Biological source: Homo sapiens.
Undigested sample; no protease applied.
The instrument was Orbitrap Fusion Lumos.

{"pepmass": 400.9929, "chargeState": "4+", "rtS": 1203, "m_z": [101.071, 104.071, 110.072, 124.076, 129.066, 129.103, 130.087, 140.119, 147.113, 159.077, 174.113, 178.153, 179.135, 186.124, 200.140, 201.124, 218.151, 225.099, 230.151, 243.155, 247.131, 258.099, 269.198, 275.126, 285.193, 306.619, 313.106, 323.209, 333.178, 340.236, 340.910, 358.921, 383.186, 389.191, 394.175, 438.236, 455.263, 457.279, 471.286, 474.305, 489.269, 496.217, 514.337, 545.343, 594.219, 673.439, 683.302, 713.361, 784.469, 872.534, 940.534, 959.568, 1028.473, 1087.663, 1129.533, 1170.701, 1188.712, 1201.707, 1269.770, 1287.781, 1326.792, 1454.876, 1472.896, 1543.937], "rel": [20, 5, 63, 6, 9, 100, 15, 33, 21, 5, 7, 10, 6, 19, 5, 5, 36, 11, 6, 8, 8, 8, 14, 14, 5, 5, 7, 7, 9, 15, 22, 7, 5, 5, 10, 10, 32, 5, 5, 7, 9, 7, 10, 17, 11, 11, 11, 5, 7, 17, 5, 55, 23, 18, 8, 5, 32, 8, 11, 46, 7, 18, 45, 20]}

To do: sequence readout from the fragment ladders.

The precursor appears at m/z 400.9929 with charge 4+; its neutral mass is 1599.942 Da.

y fragments, read from the C-terminus, starting with one water and one proton (19.018):
y1 147.113: +128.095 = K
y2 218.151: +71.038 = A
y4 474.305: +256.154 = a gap, perhaps K + Q
y5 545.343: +71.038 = A
y6 673.439: +128.096 = K
y8 872.534: +199.095 = a gap, perhaps A + Q
y9 959.568: +87.034 = S
y10 1087.663: +128.095 = K
y11 1188.712: +101.049 = T
y12 1287.781: +99.069 = V
y14 1472.896: +185.115 = a gap, perhaps G + K
y15 1543.937: +71.041 = A
Between the last y ion and the whole peptide (MH+): 57.01 = G

From these steps alone: GA{185.115}VTKS{199.095}KA{256.154}AK.

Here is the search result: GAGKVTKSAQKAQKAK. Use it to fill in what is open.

- GK: calculated 185.116, observed 185.115
- AQ: calculated 199.096, observed 199.095
- QK: calculated 256.154, observed 256.154
Calculated mass 1599.942 Da; observed 1599.942 Da.

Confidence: 99%
Peak assignments: 101.07 = a2 | 129.07 = b2 | 129.10 = y1-H2O | 130.09 = y1-NH3 | 147.11 = y1 | 159.08 = internal SA | 186.12 = internal GK | 200.14 = y2-H2O | 201.12 = y2-NH3 | 218.15 = y2 | 230.15 = internal TK | 285.19 = internal GKV | 457.28 = y4-NH3 | 471.29 = y9-H2O(2+) | 474.31 = y4 | 545.34 = y5 | 673.44 = y6 | 784.47 = y7-NH3 | 872.53 = y8 | 959.57 = y9 | 1087.66 = y10 | 1170.70 = y11-H2O | 1188.71 = y11 | 1269.77 = y12-H2O | 1287.78 = y12 | 1454.88 = y14-H2O | 1472.90 = y14 | 1543.94 = y15